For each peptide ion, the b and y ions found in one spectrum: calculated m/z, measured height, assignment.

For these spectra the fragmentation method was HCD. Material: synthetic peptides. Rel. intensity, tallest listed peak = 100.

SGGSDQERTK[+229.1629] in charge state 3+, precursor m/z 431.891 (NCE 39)
145.061	41	b2
202.082	14	b3
317.216	21	y3++
376.276	14	y1
381.737	11	y4++
445.766	65	y5++
477.323	20	y2
503.280	42	y6++
546.796	37	y7++
575.307	100	y8++
603.817	95	y9++

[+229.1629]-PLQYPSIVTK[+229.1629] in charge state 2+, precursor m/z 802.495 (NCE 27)
376.276	29	y1
440.307	33	b2
477.323	31	y2
568.366	70	b3
576.392	18	y3
689.476	4	y4
731.429	93	b4
776.508	5	y5
873.561	100	y6
915.514	4	b6
1036.624	28	y7
1127.666	8	b8
1164.683	10	y8
1228.714	6	b9

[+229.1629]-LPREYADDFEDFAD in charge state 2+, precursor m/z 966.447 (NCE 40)
134.045	7	y1
205.082	11	y2
343.254	35	b1
440.307	1	b2
537.793	51	b7++
595.306	100	b8++
596.408	3	b3
668.840	10	b9++
725.451	2	b4
733.362	16	b10++
790.875	50	b11++
864.409	2	b12++
888.514	2	b5
959.551	2	b6
1074.578	12	b7
1189.605	19	b8
1336.673	1	b9
1465.716	2	b10
1580.743	6	b11

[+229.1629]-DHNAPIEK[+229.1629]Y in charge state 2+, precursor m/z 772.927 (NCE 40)
182.081	6	y1
334.172	3	b4++
345.197	100	b1
482.256	37	b2
539.339	30	y2
596.299	73	b3
667.336	46	b4
682.390	6	b8++
781.466	4	y4
877.473	4	b6
878.518	53	y5
949.556	16	y6
1006.516	7	b7
1063.599	8	y7
1200.657	5	y8

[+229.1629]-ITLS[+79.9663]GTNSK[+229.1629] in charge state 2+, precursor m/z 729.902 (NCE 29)
343.254	100	b1
376.276	28	y1
444.302	51	b2
463.308	22	y2
557.386	31	b3
577.351	18	y3
678.398	10	y4
735.420	78	y5
902.418	7	y6
996.496	3	b7
1116.550	5	y8

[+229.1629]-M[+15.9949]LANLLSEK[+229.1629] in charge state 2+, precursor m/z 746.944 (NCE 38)
376.276	100	y1
377.206	43	b1
490.290	13	b2
505.318	45	y2
561.327	14	b3
592.350	100	y3
675.370	15	b4
705.434	63	y4
788.454	12	b5
818.518	26	y5
901.538	5	b6
932.561	30	y6
988.570	3	b7
1003.599	33	y7
1116.683	20	y8

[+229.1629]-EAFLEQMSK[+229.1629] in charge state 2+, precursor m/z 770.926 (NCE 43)
359.213	100	b1
376.276	31	y1
430.250	90	b2
463.308	33	y2
577.318	67	b3
594.348	18	y3
690.402	25	b4
722.407	11	y4
819.445	23	b5
851.449	8	y5
947.504	12	b6
964.534	5	y6
1078.544	2	b7
1111.602	2	y7
1165.576	1	b8
1182.639	2	y8

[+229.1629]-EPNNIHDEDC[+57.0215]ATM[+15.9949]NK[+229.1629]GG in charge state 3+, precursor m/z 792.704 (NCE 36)
133.061	1	y2
359.213	48	b1
456.266	2	b2
467.751	29	b6++
490.319	20	y3
525.264	61	b7++
570.308	26	b3
589.786	26	b8++
604.362	31	y4
647.299	59	b9++
684.351	100	b4
727.314	26	b10++
751.397	10	y5
762.833	10	b11++
790.338	7	y12++
797.435	81	b5
813.357	2	b12++
846.880	1	y13++
852.445	12	y6
923.482	6	y7
934.494	9	b6
1009.449	1	y16++
1049.521	4	b7
1083.512	6	y8
1178.564	1	b8
1198.539	3	y9
1293.591	3	b9
1327.582	3	y10
1442.609	3	y11

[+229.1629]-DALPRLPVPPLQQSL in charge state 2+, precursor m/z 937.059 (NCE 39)
132.102	16	y1
219.134	21	y2
345.197	86	b1
347.193	4	y3
416.234	76	b2
475.251	3	y4
496.808	13	b7++
529.318	100	b3
546.342	43	b8++
594.869	52	b9++
626.371	4	b4
643.395	35	b10++
685.388	9	y6
699.937	28	b11++
763.966	33	b12++
782.441	93	y7
827.996	14	b13++
871.512	6	b14++
895.556	4	b6
992.609	5	b7
1091.677	34	b8
1344.800	20	y12
1398.867	7	b11
1457.884	4	y13
1526.926	4	b12
1528.921	16	y14

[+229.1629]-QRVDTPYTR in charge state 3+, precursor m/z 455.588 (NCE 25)
175.119	12	y1
257.669	5	b2++
268.645	3	y4++
358.229	1	b1
364.716	100	b4++
415.240	10	b5++
439.230	3	y3
536.283	15	y4
545.298	10	b7++
595.822	10	b8++
637.330	42	y5
752.357	3	y6
851.426	2	y7

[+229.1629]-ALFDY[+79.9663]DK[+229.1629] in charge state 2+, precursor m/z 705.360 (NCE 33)
301.207	64	b1
376.276	100	y1
414.291	55	b2
491.303	7	y2
561.360	19	b3
676.387	52	b4
734.332	38	y3
849.359	16	y4
919.416	5	b5
996.428	33	y5
1034.443	34	b6
1109.512	21	y6

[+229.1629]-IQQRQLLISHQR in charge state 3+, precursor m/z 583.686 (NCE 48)
175.119	100	y1
220.622	3	y3++
264.138	3	y4++
303.178	17	y2
343.254	50	b1
378.240	23	b4++
433.764	5	y7++
440.236	11	y3
442.269	19	b5++
471.313	45	b2
498.811	21	b6++
527.268	22	y4
555.353	26	b7++
599.371	16	b3
611.895	9	b8++
640.353	20	y5
655.411	3	b9++
753.437	16	y6
755.473	7	b4
866.521	20	y7
994.579	5	y8
1109.699	2	b7